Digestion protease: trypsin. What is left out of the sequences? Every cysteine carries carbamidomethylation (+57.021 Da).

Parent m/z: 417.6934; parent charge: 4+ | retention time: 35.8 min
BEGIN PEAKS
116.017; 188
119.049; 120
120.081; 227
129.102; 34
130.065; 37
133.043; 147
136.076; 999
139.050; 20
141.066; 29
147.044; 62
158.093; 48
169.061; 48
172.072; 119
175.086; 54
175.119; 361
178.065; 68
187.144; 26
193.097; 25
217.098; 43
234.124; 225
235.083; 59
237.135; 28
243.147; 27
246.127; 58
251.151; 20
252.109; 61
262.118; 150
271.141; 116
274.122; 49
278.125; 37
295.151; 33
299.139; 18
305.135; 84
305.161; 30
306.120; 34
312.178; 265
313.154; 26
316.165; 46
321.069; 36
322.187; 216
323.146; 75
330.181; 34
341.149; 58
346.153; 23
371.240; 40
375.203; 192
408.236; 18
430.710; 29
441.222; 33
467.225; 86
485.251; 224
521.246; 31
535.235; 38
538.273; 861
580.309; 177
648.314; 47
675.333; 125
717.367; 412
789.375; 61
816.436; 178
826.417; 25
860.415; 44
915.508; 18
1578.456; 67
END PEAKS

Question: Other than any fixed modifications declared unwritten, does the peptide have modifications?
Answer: Modifications to report: none.

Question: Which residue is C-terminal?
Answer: R = arginine.

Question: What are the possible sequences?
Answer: NFICCLANHPEHR (confidence 99%)

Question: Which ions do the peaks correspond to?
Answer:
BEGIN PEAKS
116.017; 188 none
119.049; 120 none
120.081; 227 immonium F
129.102; 34 none
130.065; 37 none
133.043; 147 immonium C(cam)
136.076; 999 none
139.050; 20 none
141.066; 29 none
147.044; 62 none
158.093; 48 y1-NH3
169.061; 48 none
172.072; 119 none
175.086; 54 none
175.119; 361 y1
178.065; 68 none
187.144; 26 none
193.097; 25 none
217.098; 43 none
234.124; 225 a2
235.083; 59 none
237.135; 28 none
243.147; 27 none
246.127; 58 none
251.151; 20 none
252.109; 61 none
262.118; 150 b2
271.141; 116 none
274.122; 49 none
278.125; 37 none
295.151; 33 y2-NH3
299.139; 18 none
305.135; 84 none
305.161; 30 none
306.120; 34 none
312.178; 265 y2
313.154; 26 none
316.165; 46 none
321.069; 36 none
322.187; 216 none
323.146; 75 int(ANH)
330.181; 34 none
341.149; 58 none
346.153; 23 none
371.240; 40 none
375.203; 192 b3
408.236; 18 none
430.710; 29 y7++
441.222; 33 y3
467.225; 86 none
485.251; 224 none
521.246; 31 y4-NH3
535.235; 38 b4
538.273; 861 y4
580.309; 177 none
648.314; 47 none
675.333; 125 y5
717.367; 412 none
789.375; 61 y6
816.436; 178 none
826.417; 25 none
860.415; 44 y7
915.508; 18 none
1578.456; 67 none
END PEAKS

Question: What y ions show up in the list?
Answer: y1, y2, y3, y4, y5, y6 and y7.

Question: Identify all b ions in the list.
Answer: b2, b3 and b4.

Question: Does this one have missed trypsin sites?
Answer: None were missed.